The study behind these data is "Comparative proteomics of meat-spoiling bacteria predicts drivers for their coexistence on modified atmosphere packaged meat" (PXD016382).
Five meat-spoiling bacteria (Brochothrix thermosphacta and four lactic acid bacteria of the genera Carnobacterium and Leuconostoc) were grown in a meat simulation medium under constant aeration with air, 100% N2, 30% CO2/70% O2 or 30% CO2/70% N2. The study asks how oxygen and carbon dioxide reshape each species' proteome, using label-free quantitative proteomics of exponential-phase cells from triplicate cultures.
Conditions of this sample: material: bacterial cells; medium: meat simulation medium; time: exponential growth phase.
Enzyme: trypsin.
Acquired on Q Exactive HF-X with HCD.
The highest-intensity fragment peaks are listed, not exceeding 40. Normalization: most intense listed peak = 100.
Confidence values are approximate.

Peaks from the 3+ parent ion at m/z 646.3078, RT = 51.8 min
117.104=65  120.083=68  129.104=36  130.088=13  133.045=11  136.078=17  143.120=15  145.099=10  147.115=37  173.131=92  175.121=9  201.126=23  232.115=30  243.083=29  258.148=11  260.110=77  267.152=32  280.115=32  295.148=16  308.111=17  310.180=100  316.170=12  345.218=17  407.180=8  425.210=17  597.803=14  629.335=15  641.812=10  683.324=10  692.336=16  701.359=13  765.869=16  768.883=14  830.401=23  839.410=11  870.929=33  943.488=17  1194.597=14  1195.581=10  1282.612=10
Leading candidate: VC[Carbamidomethyl]FFTSN[Deamidated]HIEYIDYK (confidence 95%)
Formula: C90H125N19O27S | Calculated monoisotopic mass: 1935.8713 Da | Error: +15.6 ppm | Cleavages seen: 11 of 14 | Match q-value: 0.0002 | Protein match: Small ribosomal subunit protein bS18 (rpsR, A0A1D2JZ32) | Protein positions: 14-28 | Organism: Brochothrix thermosphacta | Precursor neutral mass: 1935.902 Da
Peak annotations: 147.115 (y1 +K), 310.180 (y2 +Y), 425.210 (y3 +D), 701.359 (y5 +YI), 830.401 (y6 +E), 943.488 (y7 +I), 1195.581 (y9 +N[Deamidated]H), 1282.612 (y10 +S), 641.812 (y10 2+), 692.336 (y11 2+ +T), 765.869 (y12 2+ +F), 839.410 (y13 2+ +F), 260.110 (b2 +VC[Carbamidomethyl]), 407.180 (b3 +F), 129.104 (y1-H2O), 130.088 (y1-NH3), 683.324 (y11-H2O 2+), 232.115 (a2), 267.152 (int FF-CO), 280.115 (int C[Carbamidomethyl]F-CO), 295.148 (int FF), 308.111 (int C[Carbamidomethyl]F), 120.083 (F immonium), 133.045 (C(cam) immonium), 136.078 (Y immonium)